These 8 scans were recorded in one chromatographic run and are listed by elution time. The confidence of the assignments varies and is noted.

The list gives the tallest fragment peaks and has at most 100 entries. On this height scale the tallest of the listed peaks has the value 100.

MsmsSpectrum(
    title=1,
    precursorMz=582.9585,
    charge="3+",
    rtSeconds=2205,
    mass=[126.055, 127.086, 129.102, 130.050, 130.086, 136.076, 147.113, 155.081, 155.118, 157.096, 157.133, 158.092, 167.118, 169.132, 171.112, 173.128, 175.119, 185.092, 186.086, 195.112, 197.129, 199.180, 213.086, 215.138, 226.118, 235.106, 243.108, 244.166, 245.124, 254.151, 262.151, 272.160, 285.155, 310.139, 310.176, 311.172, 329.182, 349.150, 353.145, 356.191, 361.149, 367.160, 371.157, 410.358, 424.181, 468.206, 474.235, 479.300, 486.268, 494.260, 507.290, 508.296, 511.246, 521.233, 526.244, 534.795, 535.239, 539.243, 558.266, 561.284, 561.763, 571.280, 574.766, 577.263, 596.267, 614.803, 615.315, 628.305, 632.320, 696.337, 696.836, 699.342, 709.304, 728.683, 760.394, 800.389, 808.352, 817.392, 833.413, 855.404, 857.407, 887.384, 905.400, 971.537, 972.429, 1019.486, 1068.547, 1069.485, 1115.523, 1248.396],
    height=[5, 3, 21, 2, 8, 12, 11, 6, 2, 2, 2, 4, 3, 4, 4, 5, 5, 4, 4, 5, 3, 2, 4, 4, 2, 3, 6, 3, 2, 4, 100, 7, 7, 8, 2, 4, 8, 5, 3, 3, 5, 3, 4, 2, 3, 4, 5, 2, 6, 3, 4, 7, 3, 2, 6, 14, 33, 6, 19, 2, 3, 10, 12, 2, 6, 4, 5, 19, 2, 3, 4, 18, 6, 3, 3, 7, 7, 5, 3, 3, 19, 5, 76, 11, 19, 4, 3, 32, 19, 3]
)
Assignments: y1-H2O = 129.10 | y1-NH3 = 130.09 | Imm-Y = 136.08 | y1 = 147.11 | b2 = 171.11 | b3 = 285.16 | y2 = 310.18 | b4 = 356.19 | y4 = 494.26 | y9++ = 558.27 | y10++ = 614.80 | b6-NH3 = 615.32 | y11++ = 696.34 | y11++ isotope = 696.84 | y14++ = 817.39 | y9 = 1115.52
Candidate: LGNAYLPSYHHSPYK (strong, 90%)

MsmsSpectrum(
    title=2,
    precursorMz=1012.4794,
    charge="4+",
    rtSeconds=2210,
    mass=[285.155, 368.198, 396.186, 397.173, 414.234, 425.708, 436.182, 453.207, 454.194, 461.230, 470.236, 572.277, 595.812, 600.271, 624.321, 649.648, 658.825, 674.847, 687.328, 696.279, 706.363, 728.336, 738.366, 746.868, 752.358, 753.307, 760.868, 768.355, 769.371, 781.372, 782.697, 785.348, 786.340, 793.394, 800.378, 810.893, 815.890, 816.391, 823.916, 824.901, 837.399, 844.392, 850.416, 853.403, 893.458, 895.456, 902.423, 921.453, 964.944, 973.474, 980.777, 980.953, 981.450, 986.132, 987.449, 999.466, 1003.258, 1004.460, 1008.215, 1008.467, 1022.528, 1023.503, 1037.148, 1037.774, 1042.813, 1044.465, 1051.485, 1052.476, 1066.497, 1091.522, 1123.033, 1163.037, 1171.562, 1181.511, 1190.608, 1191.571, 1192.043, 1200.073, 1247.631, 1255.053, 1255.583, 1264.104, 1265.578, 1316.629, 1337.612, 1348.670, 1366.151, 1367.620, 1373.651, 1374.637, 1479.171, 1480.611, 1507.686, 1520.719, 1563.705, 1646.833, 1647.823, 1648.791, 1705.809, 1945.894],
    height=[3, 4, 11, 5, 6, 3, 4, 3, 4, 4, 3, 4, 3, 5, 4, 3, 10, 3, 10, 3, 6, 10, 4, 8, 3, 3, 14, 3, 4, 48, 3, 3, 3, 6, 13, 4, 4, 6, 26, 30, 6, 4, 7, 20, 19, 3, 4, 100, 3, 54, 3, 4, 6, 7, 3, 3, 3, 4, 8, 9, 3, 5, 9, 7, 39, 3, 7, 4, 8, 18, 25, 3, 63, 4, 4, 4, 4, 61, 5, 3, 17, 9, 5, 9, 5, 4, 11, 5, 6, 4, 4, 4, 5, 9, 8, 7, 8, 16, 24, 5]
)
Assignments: y13++ = 687.33 | y15-NH3++ = 800.38 | y16++ = 837.40 | parent-NH3++++ = 1008.22 | parent-NH3++++ isotope = 1008.47 | b19++ = 1066.50 | b20++ = 1123.03 | y10-NH3 = 1171.56 | y24-H2O++ = 1264.10 | b11 = 1316.63 | b24++ = 1337.61 | y26++ = 1366.15 | y13 = 1373.65
Candidate: FPVREDEQSDLVSGELNDTIEGKDAGGKPDQESEEVK (weak, 60%)

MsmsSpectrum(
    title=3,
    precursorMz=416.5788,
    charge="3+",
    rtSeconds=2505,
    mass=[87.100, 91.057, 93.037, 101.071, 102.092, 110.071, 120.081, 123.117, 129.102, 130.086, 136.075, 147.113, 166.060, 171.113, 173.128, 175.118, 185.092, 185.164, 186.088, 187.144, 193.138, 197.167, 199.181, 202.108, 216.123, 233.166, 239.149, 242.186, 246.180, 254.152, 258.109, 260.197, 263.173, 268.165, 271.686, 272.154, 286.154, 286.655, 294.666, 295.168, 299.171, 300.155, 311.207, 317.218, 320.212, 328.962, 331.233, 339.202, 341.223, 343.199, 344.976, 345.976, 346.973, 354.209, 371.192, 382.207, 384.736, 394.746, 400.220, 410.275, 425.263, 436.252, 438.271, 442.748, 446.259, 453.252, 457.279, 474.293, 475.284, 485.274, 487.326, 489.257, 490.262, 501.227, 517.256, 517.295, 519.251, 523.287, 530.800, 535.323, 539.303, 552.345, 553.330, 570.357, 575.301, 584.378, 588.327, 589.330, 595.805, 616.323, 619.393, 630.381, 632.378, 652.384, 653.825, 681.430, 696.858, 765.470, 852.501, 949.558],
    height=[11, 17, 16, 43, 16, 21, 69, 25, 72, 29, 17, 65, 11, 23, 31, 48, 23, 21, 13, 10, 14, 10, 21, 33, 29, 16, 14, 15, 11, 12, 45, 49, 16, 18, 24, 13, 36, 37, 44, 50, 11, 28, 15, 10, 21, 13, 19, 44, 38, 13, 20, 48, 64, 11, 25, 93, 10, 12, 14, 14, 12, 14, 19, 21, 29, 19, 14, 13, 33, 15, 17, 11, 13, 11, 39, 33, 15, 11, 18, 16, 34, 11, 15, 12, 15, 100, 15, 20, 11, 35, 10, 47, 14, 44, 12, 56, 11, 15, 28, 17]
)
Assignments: Imm-Q = 101.07 | Imm-H = 110.07 | b2 = 171.11 | y1 = 175.12 | b3 = 299.17 | y3 = 425.26 | y8++ = 475.28 | y9-NH3++ = 530.80 | y4 = 539.30 | y5 = 652.38 | y6 = 765.47 | y7 = 852.50 | y8 = 949.56
Candidate: LGQPSIINHIR (strong, 90%)
Likely co-fragmented peptide: VRM(+15.99)NVLADALK (3+, m/z 415.90): y1 = 147.11 | y2 = 260.20 | y3 = 331.23 | y4 = 446.26 | b4 = 517.26 | y5 = 517.30 | b5 = 616.32 | y6 = 630.38

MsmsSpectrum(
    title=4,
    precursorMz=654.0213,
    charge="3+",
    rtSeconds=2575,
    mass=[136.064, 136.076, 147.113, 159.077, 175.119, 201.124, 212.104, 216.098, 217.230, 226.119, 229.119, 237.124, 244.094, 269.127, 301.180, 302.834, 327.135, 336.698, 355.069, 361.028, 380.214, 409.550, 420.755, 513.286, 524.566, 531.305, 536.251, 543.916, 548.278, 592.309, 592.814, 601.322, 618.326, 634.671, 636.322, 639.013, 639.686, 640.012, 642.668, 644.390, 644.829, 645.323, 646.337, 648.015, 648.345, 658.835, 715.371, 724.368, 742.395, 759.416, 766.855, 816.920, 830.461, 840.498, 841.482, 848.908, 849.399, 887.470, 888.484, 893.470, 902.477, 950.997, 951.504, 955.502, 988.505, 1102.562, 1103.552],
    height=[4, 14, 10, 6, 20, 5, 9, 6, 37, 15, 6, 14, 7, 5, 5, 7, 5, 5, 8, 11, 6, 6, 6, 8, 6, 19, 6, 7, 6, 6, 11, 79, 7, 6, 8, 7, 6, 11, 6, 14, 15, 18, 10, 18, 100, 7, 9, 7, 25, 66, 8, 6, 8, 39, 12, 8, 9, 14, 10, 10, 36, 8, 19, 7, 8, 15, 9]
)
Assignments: int(SA) = 159.08 | y1 = 175.12 | int(LD-CO) = 201.12 | int(TN) = 216.10 | int(LD) = 229.12 | int(DQ) = 244.09 | y5++ = 301.18 | y6++ = 336.70 | b6++ = 380.21 | b4-H2O = 513.29 | b4 = 531.31 | b10-H2O++ = 592.31 | b10-NH3++ = 592.81 | b10++ = 601.32 | b11-NH3++ = 636.32 | b5 = 644.39 | b11++ = 644.83 | parent-H2O+++ = 648.02 | parent-NH3+++ = 648.35 | y12++ = 658.84 | y13++ = 715.37 | b6-NH3 = 742.40 | b6 = 759.42 | b7 = 887.47 | b16++ = 893.47 | y16++ = 902.48 | y9-NH3 = 955.50 | b8 = 988.51 | b9 = 1102.56
Candidate: RNFILDQTNVSAAAQRR (very strong, 99%)

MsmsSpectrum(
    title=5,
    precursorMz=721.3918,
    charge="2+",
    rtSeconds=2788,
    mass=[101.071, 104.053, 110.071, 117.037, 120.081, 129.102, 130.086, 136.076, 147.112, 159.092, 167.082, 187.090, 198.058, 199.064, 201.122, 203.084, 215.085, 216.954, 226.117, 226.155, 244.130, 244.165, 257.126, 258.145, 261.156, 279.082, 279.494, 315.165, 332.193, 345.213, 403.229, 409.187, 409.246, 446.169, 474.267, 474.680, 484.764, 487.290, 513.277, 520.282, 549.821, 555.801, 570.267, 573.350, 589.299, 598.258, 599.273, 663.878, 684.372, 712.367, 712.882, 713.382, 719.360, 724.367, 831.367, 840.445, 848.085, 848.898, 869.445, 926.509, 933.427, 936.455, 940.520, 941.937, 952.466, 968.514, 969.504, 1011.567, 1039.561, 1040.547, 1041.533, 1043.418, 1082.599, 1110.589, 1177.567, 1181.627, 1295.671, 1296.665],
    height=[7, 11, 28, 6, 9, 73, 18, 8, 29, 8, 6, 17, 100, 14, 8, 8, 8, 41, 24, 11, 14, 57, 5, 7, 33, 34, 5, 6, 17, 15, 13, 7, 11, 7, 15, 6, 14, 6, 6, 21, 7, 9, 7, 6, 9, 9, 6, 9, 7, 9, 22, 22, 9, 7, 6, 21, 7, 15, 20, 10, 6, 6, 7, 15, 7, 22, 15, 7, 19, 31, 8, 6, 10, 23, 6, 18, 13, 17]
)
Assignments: Imm-Q = 101.07 | y1-H2O = 129.10 | y1-NH3 = 130.09 | y1 = 147.11 | a2 = 201.12 | y2-NH3 = 244.13 | int(AGQ) = 257.13 | y2 = 261.16 | y3-NH3 = 315.17 | y3 = 332.19 | y4 = 403.23 | y5 = 474.27 | b9++ = 484.76 | b10++ = 520.28 | y11++ = 549.82 | b11++ = 555.80 | y13++ = 663.88 | b6 = 684.37 | parent-NH3++ = 712.88 | parent-NH3++ isotope = 713.38 | b7-NH3 = 724.37 | b8 = 869.45 | a9 = 940.52 | b9 = 968.51 | b10 = 1039.56 | a11 = 1082.60 | b11 = 1110.59 | b12 = 1181.63 | b13 = 1295.67 | b13 isotope = 1296.67
Candidate: DLDRIAGQVAAANK (very strong, 99%)

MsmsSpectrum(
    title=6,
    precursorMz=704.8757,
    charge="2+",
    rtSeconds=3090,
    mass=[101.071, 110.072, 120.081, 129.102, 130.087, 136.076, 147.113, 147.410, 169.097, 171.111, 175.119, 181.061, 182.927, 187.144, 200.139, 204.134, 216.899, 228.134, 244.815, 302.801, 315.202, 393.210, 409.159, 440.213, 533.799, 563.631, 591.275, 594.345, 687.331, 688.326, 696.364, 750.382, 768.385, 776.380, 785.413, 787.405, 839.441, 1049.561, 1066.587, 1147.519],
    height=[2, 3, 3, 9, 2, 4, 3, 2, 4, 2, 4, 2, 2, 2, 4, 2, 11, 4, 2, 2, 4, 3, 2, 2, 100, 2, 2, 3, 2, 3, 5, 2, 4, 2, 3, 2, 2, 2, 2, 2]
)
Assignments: int(PA) = 169.10 | y1 = 175.12 | a2 = 200.14 | b2 = 228.13 | y7++ = 393.21 | b4 = 440.21 | y10++ = 533.80 | parent-NH3++ = 696.36 | y7-NH3 = 768.39 | y7 = 785.41 | y10-NH3 = 1049.56 | y10 = 1066.59
Candidate: NLDPALPGRWGGR (strong, 90%)

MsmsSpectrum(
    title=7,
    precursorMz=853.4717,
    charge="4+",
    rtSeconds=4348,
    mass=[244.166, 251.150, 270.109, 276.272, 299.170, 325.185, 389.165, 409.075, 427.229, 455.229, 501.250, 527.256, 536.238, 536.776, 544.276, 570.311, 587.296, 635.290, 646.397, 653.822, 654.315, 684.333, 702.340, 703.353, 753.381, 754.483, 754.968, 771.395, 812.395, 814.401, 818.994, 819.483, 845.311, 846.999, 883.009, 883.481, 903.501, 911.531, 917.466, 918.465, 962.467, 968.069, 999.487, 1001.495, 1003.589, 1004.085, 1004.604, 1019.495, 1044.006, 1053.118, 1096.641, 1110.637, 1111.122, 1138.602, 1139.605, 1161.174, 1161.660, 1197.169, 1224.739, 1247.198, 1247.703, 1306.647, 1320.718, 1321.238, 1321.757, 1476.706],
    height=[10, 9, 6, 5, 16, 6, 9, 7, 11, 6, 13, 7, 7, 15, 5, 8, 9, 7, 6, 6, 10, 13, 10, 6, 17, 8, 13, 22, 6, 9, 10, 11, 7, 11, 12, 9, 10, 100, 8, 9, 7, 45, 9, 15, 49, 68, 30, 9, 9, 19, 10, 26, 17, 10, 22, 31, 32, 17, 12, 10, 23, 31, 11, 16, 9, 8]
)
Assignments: y2 = 244.17 | b3 = 299.17 | int(TATD) = 389.17 | b5 = 427.23 | b8-H2O = 654.32 | b9-H2O = 753.38 | y13++ = 754.48 | b9 = 771.40 | y14++ = 818.99 | y15++ = 883.01 | y16++ = 911.53 | b10 = 918.47 | y17++ = 968.07 | b11-H2O = 1001.50 | y18++ = 1003.59 | y18++ isotope = 1004.09 | y19++ = 1053.12 | y9 = 1096.64 | y20++ = 1110.64 | y21++ = 1161.17 | y10 = 1224.74 | y23++ = 1247.20 | y23++ isotope = 1247.70 | b14 = 1306.65 | y24++ = 1320.72 | b16 = 1476.71
Candidate: IGQGASGTVFTATDVALGQEVAIKQINLQKQPK (very strong, 99%)

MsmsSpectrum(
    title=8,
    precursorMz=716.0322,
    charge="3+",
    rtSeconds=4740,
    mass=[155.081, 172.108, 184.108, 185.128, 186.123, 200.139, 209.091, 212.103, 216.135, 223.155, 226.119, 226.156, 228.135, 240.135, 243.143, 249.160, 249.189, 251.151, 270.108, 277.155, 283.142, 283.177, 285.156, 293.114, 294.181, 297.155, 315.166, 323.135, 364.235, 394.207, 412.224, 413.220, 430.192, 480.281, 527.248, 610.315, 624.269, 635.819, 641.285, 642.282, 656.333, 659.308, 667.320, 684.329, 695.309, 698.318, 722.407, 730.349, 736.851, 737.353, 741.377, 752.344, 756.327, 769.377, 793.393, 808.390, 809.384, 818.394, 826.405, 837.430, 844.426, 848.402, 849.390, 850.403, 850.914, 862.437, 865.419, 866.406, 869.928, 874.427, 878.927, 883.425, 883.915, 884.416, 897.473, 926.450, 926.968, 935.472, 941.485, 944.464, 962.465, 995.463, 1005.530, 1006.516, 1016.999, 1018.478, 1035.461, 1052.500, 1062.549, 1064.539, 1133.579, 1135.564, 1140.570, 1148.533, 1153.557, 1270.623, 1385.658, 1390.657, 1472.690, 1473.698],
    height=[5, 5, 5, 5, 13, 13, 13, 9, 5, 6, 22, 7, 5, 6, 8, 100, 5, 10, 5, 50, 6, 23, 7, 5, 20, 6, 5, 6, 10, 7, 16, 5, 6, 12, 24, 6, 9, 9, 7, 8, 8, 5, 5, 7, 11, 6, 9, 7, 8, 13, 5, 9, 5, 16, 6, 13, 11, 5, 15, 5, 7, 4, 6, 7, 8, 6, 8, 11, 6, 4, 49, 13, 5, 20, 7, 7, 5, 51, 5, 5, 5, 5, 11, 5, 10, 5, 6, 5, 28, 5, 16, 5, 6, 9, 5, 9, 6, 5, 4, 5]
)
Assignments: int(GP) = 155.08 | int(NL-CO) = 200.14 | int(AGP) = 226.12 | int(NL) = 228.14 | a2 = 249.16 | b2 = 277.16 | int(IGN) = 285.16 | y2 = 294.18 | int(AGPA) = 297.16 | int(NLS) = 315.17 | int(NLSD) = 430.19 | y4 = 480.28 | y12++ = 635.82 | y13-H2O++ = 684.33 | y6 = 722.41 | y14++ = 736.85 | y14++ isotope = 737.35 | b15++ = 769.38 | y15++ = 793.39 | y7 = 837.43 | y16++ = 850.40 | y17-H2O++ = 869.93 | y17++ = 878.93 | y18-H2O++ = 926.45 | b18++ = 926.97 | y18++ = 935.47 | y9 = 1005.53 | y19++ = 1017.00 | y10 = 1062.55 | y11 = 1133.58 | y12 = 1270.62 | y13 = 1385.66 | y14 = 1472.69 | y14 isotope = 1473.70
Candidate: LYIGNLSDHAGPADLESVFK (very strong, 99%)

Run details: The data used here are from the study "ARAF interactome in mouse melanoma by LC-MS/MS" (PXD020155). Taxon: Mus musculus. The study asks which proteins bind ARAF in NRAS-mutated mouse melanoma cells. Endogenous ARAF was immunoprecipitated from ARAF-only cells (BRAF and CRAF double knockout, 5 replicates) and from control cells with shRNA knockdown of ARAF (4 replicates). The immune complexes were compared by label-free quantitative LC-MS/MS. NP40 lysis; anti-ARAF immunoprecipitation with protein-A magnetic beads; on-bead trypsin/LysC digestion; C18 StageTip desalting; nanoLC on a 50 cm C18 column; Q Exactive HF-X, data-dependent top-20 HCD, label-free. Experimental condition: strain: NRAS-mutated mouse melanoma cells; material: cultured melanoma cells; medium: HAM F-12 with 10% fetal bovine serum; extract: anti-ARAF immunoprecipitation, on-bead tryptic digest. The peptides come from proteins digested with trypsin. These are HCD spectra acquired on Q Exactive HF-X.